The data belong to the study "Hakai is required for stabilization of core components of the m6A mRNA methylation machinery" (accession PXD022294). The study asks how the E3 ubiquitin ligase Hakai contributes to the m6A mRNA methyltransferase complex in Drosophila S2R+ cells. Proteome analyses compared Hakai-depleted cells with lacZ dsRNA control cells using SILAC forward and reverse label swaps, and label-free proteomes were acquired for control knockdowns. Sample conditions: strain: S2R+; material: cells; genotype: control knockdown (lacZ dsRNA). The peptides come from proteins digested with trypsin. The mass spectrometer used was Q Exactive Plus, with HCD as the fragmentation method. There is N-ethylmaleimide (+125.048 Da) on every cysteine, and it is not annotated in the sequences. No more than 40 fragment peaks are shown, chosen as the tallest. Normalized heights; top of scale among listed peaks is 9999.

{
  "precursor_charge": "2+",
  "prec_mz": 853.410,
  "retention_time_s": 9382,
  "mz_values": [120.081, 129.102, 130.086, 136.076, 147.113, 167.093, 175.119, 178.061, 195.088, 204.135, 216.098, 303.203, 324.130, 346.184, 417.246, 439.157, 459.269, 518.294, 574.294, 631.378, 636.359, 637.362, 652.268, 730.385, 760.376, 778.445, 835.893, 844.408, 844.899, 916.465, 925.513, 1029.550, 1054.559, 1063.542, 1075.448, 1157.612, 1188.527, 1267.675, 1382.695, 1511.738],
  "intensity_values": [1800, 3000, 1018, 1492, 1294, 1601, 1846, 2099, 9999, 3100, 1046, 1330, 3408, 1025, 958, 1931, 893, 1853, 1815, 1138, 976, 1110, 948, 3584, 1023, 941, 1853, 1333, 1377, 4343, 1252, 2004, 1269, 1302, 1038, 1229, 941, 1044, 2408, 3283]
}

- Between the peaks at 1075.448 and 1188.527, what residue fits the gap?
  The gap amounts to 113.079; the matching residue is leucine or isoleucine (L/I) at residue mass 113.084.

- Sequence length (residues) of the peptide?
  15 amino acid residues.

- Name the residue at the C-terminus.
  Lysine (K).

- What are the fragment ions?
  y1 (147.113) | y2 (204.135) | y3 (303.203) | y4 (417.246) | y5 (518.294) | y6 (631.378) | y7 (778.445) | y8 (925.513) | y9 (1054.559) | y11 (1267.675) | y12 (1382.695) | y13 (1511.738) | b2 (195.088) | b3 (324.130) | b4 (439.157) | b6 (652.268) | b9 (1075.448) | b10 (1188.527) | y1-H2O (129.102) | y1-NH3 (130.086) | a2 (167.093) | precursor-H2O++ (844.408) | precursor-NH3++ (844.899) | internal TN (216.098) | imm(F) (120.081)

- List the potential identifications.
  GHEN[+0.9840]NVEFFLTNVGK
Confidence: 0.99
Next best: none